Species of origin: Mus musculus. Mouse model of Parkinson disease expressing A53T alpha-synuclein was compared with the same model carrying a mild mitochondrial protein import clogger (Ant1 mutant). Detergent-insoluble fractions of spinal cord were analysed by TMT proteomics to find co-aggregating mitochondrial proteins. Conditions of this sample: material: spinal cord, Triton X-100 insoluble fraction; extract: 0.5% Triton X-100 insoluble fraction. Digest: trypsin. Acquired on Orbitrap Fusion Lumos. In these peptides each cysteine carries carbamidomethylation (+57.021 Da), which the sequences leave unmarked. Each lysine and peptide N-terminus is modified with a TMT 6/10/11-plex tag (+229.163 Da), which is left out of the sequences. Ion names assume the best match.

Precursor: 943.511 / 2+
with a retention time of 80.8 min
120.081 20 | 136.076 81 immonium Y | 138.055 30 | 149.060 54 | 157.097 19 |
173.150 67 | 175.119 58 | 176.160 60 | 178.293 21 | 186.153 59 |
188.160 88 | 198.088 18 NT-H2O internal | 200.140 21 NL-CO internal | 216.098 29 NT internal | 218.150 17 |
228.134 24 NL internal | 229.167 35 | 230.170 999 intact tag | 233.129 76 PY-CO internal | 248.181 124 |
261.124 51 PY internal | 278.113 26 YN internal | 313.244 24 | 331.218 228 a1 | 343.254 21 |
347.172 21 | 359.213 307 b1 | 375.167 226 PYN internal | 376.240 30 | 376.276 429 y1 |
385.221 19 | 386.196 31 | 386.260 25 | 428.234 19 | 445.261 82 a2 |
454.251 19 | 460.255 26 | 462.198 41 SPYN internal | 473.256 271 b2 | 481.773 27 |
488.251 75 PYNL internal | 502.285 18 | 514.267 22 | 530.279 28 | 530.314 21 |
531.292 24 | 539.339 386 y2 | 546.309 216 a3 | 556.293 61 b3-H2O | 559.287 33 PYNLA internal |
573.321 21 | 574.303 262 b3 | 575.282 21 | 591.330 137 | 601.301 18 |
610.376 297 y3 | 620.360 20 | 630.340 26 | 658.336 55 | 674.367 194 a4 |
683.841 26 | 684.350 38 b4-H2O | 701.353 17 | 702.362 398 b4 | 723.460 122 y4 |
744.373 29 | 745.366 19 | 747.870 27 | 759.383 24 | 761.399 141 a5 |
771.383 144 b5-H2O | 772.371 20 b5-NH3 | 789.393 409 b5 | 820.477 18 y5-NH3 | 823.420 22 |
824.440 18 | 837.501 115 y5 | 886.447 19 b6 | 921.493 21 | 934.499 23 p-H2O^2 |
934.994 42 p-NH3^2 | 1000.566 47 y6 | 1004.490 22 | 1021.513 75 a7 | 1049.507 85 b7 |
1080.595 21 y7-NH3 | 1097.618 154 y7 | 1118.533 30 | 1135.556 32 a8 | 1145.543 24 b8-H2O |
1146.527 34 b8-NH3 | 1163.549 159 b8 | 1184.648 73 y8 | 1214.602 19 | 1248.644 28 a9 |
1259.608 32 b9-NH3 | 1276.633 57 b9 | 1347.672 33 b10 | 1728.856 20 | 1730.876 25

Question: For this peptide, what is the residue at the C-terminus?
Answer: K, lysine.

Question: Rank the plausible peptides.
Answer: ENTQSPYNLAYK, 99%

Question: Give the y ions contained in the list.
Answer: y1, y2, y3, y4, y5, y6, y7 and y8.

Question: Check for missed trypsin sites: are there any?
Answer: No missed cleavages.